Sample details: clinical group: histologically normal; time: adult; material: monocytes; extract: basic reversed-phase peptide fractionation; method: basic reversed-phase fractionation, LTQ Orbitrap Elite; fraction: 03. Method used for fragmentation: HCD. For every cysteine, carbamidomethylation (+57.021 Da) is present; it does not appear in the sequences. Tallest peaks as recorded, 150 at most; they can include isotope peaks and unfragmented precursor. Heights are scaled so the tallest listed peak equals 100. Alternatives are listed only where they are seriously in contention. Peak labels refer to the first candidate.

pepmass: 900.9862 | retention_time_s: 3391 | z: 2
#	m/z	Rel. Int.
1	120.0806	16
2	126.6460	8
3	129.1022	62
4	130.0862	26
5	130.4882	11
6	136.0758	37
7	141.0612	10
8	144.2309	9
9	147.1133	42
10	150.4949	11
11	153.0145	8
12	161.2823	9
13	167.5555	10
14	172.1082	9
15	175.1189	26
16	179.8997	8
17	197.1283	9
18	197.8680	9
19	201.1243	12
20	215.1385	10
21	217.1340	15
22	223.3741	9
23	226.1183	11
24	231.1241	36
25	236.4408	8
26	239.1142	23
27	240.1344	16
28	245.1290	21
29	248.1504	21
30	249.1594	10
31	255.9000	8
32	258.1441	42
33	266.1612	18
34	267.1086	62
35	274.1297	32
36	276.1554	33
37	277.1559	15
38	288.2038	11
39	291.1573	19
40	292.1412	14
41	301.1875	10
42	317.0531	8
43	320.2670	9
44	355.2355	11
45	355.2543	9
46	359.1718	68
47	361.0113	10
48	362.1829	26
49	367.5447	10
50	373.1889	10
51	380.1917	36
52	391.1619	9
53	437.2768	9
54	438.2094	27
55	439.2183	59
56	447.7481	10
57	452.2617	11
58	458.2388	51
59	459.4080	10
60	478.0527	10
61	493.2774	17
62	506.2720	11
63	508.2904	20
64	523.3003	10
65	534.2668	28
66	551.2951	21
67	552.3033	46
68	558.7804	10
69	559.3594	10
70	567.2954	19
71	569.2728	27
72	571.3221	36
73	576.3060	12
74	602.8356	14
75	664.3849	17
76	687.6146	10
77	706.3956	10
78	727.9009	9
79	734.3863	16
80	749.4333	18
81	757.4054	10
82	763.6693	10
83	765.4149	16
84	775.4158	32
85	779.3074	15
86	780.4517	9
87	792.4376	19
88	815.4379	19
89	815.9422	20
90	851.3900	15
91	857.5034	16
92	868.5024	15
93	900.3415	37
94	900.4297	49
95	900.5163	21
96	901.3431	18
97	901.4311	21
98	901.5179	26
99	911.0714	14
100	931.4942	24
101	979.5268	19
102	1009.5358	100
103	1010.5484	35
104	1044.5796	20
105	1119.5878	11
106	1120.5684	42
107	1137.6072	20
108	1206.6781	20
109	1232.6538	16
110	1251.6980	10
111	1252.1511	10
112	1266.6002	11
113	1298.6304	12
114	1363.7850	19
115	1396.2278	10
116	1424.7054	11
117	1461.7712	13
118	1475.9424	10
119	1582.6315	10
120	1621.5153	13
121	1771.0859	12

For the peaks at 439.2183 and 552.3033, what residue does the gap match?
The peaks are 113.0850 apart, matching leucine or isoleucine (L/I) with residue mass 113.0841.

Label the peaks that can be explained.
147.1133 = y1 +K, 276.1554 = y2 +E, 439.2183 = y3 +Y, 552.3033 = y4 +L, 765.4149 = y6 +NV, 1009.5358 = y8 +PF, 1137.6072 = y9 +Q, 815.4379 = y13^2, 172.1082 = b1 +(+43.01)-K, 438.2094 = b3 +HE, 551.2951 = b4 +L, 664.3849 = b5 +L, 792.4376 = b6 +Q, 129.1022 = y1-H2O, 130.0862 = y1-NH3, 258.1441 = y2-H2O, 1119.5878 = y9-H2O, 1120.5684 = y9-NH3, 291.1573 = b2-H2O, 292.1412 = b2-NH3, 534.2668 = b4-NH3, 775.4158 = b6-NH3, 567.2954 = b9-NH3^2, 1232.6538 = b10-NH3, 523.3003 = a4, 355.2355 = internal LLQ, 359.1718 = internal PFN, 362.1829 = internal HEL-H2O, 373.1889 = internal QPF, 380.1917 = internal HEL, 458.2388 = internal PFNV, 493.2774 = internal HELL, 571.3221 = internal PFNVL, 734.3863 = internal PFNVLY, 120.0806 = imm F, 136.0758 = imm Y, 277.1559 = y2 13C, 815.9422 = y13^2 13C

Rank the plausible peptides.
* (+43.01)-KHELLQPFNVLYEK | 98%

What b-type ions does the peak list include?
b1, b3, b4, b5 and b6.